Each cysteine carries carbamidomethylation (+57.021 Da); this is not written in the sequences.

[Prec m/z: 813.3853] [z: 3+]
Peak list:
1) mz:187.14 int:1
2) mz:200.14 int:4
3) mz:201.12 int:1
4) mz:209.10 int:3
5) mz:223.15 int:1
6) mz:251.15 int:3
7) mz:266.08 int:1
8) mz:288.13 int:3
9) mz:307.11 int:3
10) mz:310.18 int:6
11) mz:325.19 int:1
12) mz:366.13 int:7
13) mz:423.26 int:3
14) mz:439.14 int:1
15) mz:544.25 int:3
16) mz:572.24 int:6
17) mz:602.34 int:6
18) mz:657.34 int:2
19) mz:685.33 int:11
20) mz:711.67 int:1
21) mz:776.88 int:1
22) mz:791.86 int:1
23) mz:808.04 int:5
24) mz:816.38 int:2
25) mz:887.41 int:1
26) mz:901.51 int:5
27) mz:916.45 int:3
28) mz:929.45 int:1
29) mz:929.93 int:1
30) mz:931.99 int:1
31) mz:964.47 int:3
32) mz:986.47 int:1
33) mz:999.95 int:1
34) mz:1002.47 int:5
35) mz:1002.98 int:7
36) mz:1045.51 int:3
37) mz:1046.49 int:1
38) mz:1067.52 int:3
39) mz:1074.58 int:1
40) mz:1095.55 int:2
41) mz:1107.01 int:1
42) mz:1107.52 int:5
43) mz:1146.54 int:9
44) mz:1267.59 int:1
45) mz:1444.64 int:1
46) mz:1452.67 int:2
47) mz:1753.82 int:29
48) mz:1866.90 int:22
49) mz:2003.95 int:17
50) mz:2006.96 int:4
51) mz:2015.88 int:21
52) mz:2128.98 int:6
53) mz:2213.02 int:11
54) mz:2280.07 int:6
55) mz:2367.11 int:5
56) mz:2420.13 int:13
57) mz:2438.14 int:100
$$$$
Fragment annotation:
310.18 → y2
423.26 → y3
1095.55 → y9
1267.59 → y11
1452.67 → y13
1753.82 → y16
1866.90 → y17
2003.95 → y18
1002.47 → y18++
711.67 → y19+++
2280.07 → y20
2367.11 → y21
572.24 → b5
685.33 → b6
816.38 → b7
887.41 → b8
986.47 → b9
2015.88 → b19
2128.98 → b20
288.13 → b3-H2O
999.95 → b19-NH3++
544.25 → a5
657.34 → a6
2438.14 → parent
223.15 → internal HL-CO
251.15 → internal HL
1002.98 → y18++ isotope
Top hit: ASFEHLMAVANGDRETGNDLYK
P(correct): 99%
PTMs: none; Formula: C104H160N30O36S; Theoretical neutral mass: 2437.1332 Da; Precursor error: +0.3 ppm; Matched intensity: 72%; Source protein: peptidylprolyl isomerase (NEMVEDRAFT_v1g232358, A7RWJ0); Location: 241-262; Taxon: Nematostella vectensis; Precursor neutral mass: 2437.134 Da; Stretches of unproven order: A10-N11, G12-D13, R14-D19, Y21-K22

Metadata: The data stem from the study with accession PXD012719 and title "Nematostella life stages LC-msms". Species: Nematostella vectensis. Digestion was done with trypsin. Instrument of acquisition: Q Exactive. The software merged each recognised isotope cluster into one peak at charge 1.